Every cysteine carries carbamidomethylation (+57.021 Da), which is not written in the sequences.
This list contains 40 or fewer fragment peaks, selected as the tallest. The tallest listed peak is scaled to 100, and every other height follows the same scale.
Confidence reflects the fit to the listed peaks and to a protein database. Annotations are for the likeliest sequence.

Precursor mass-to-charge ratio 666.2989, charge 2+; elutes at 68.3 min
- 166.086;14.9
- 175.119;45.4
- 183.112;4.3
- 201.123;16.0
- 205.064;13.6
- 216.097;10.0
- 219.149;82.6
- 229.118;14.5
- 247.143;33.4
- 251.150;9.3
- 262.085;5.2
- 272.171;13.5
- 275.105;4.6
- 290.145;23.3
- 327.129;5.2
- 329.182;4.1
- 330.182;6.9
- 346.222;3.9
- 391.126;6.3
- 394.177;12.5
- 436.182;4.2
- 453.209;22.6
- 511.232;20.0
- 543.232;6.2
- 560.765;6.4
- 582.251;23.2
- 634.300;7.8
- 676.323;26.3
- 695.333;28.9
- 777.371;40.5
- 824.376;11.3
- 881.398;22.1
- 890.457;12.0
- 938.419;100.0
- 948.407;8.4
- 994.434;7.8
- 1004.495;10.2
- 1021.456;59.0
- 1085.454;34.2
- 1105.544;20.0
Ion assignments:
| m/z | ion |
|---|---|
| 175.119 | y1 |
| 290.145 | y2 |
| 453.209 | y3 |
| 582.251 | y4 |
| 695.333 | y5 |
| 824.376 | y6 |
| 881.398 | y7 |
| 938.419 | y8 |
| 1085.454 | y9 |
| 543.232 | y9++ |
| 247.143 | b2 |
| 394.177 | b3 |
| 436.182 | y3-NH3 |
| 1021.456 | y9-CH4SO |
| 511.232 | y9-CH4SO++ |
| 330.182 | b3-CH4SO |
| 219.149 | a2 |
| 634.300 | precursor-CH4SO++ |
| 205.064 | internal M(+15.99)G |
| 262.085 | internal M(+15.99)GG |
| 391.126 | internal M(+15.99)GGE |
Best match: FVM(+15.99)GGELEYDR (very high, 99%)
PTMs: oxidation on M3
Elemental formula: C58H86N14O20S
Theoretical neutral mass: 1330.5864 Da
Precursor mass error: -2.3 ppm
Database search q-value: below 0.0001
Source protein: Outer membrane protein, putative (SPO2133, Q5LRJ4)
Protein's organism: Ruegeria pomeroyi
Precursor neutral mass: 1330.583 Da
Residues whose order the peaks leave open: F1-V2

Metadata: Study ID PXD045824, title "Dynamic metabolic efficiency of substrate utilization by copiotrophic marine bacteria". Organisms in this study: Alteromonas macleodii and Ruegeria pomeroyi DSS-3. Experimental condition: strain: DSS-3; material: cells; medium: acetate. Proteins were cut into peptides with trypsin. Source instrument: Orbitrap Fusion.